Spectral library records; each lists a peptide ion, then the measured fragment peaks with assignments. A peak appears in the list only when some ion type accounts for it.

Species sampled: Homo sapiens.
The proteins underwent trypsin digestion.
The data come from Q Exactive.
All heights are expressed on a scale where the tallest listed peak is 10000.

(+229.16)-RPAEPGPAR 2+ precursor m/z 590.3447
<peaks>
MZ:112.087, relInt:1670, annotation:imm. R-NH3
MZ:141.102, relInt:841, annotation:internal-PA-CO
MZ:155.081, relInt:1564, annotation:internal-PG
MZ:158.092, relInt:1198, annotation:y1-NH3
MZ:169.097, relInt:1562, annotation:internal-PA
MZ:175.119, relInt:8164, annotation:y1
MZ:226.118, relInt:642, annotation:internal-GPA
MZ:227.102, relInt:583, annotation:internal-EP
MZ:230.170, relInt:7477, annotation:intact tag
MZ:298.139, relInt:893, annotation:internal-PAE
MZ:323.171, relInt:1172, annotation:internal-PGPA
MZ:326.181, relInt:1631, annotation:y3-NH3
MZ:342.205, relInt:655, annotation:b4++
MZ:383.203, relInt:1083, annotation:y4-NH3
MZ:386.270, relInt:3257, annotation:b1
MZ:467.768, relInt:689, annotation:b7++
MZ:480.256, relInt:2938, annotation:y5-NH3
MZ:497.282, relInt:10000, annotation:y5
MZ:526.366, relInt:590, annotation:a3
MZ:537.334, relInt:719, annotation:b3-NH3
MZ:581.829, relInt:4131, annotation:precursor-NH3++
MZ:655.407, relInt:2535, annotation:a4
MZ:666.377, relInt:3630, annotation:b4-NH3
MZ:683.402, relInt:2351, annotation:b4
MZ:794.413, relInt:7863, annotation:y8
MZ:820.447, relInt:1295, annotation:b6-NH3
MZ:837.476, relInt:1283, annotation:b6
</peaks>
Probability correct: 0.99